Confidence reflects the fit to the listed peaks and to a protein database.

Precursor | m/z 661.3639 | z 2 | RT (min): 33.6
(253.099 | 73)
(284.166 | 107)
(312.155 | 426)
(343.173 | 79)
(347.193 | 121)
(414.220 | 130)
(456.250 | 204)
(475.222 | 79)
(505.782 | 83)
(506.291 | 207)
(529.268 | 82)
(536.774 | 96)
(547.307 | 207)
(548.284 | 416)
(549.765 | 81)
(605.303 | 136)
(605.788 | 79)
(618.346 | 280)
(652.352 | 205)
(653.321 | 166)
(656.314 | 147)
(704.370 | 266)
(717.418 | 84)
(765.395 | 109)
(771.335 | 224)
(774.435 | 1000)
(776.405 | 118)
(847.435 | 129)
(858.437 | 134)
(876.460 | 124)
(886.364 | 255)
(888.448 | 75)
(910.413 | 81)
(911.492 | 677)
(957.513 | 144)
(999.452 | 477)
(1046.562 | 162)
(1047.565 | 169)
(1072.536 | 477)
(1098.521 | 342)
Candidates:
- [+26.0157]-EGVVHGVATVAEK - highly likely, 85%
Precursor mass error: +7.2 ppm
Intensity explained: 57%
Bond coverage: 9 of 12
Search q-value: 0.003
Ions assigned:
(253.099 | 73) (?)
(284.166 | 107) (?)
(312.155 | 426) (b3)
(343.173 | 79) (?)
(347.193 | 121) (y3)
(414.220 | 130) (?)
(456.250 | 204) (y9++)
(475.222 | 79) (?)
(505.782 | 83) (y10++)
(506.291 | 207) (?)
(529.268 | 82) (?)
(536.774 | 96) (?)
(547.307 | 207) (y5)
(548.284 | 416) (b5)
(549.765 | 81) (?)
(605.303 | 136) (b6)
(605.788 | 79) (?)
(618.346 | 280) (y6)
(652.352 | 205) (parent-H2O++)
(653.321 | 166) (?)
(656.314 | 147) (?)
(704.370 | 266) (b7)
(717.418 | 84) (y7)
(765.395 | 109) (?)
(771.335 | 224) (?)
(774.435 | 1000) (y8)
(776.405 | 118) (?)
(847.435 | 129) (?)
(858.437 | 134) (b9-H2O)
(876.460 | 124) (b9)
(886.364 | 255) (?)
(888.448 | 75) (?)
(910.413 | 81) (?)
(911.492 | 677) (y9)
(957.513 | 144) (b10-H2O)
(999.452 | 477) (?)
(1046.562 | 162) (b11)
(1047.565 | 169) (b11 isotope)
(1072.536 | 477) (?)
(1098.521 | 342) (?)

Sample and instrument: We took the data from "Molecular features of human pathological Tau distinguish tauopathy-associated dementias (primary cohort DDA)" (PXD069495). The sample under study is from Homo sapiens. Experimental condition: material: cerebral cortex; clinical group: chronic traumatic encephalopathy; extract: sarkosyl-insoluble fraction. Proteins were subjected to digestion with trypsin. MS instrument: timsTOF Pro.